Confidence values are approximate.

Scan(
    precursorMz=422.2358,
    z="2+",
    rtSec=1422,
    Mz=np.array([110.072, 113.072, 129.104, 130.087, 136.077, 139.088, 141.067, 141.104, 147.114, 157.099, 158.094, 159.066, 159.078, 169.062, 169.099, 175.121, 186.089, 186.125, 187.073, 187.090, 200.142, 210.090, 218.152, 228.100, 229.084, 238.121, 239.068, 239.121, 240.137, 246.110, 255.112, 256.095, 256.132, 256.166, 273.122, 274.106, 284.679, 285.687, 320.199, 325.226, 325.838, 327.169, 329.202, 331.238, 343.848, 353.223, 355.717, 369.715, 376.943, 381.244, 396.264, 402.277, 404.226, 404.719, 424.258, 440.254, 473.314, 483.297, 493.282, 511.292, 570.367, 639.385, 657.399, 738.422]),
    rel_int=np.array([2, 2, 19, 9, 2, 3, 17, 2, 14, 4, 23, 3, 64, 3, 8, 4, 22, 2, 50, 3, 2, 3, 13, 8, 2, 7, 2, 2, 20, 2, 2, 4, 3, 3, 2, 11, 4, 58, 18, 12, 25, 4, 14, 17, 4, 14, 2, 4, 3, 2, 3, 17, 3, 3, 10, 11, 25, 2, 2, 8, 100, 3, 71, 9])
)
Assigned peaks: 147.114 y_1 +K; 218.152 y_2 +A; 331.238 y_3 +L; 402.277 y_4 +A; 473.314 y_5 +A; 570.367 y_6 +P; 285.687 y_6^2; 657.399 y_7 +S; 329.202 y_7^2; 187.073 b_2 +N[+0.9840]A; 274.106 b_3 +S; 129.104 y_1-H2O; 130.087 y_1-NH3; 200.142 y_2-H2O; 639.385 y_7-H2O; 320.199 y_7-H2O^2; 355.717 y_8-H2O^2; 169.062 b_2-H2O; 256.095 b_3-H2O; 159.078 a_2; 246.110 a_3; 141.104 internal PA-CO; 169.099 internal PA; 238.121 internal ASP-H2O; 240.137 internal PAA; 256.132 internal ASP; 256.166 internal AAL; 327.169 internal ASPA; 353.223 internal PAAL; 424.258 internal PAALA
Shortlist:
1) N[+0.9840]ASPAALAK [very high]
PTMs: deamidation on N1
Chemical formula: C36H62N10O13
Error: +8.6 ppm
Cleavages seen: 7 of 8
Protein: Copine-7 (CPNE7, Q9UBL6)
Residues: 588-596
Neutral mass: 842.457 Da
Stretches of unproven order: N1-A2

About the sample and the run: Taxon: Homo sapiens. The digestion used trypsin. Precursor fragmentation: HCD.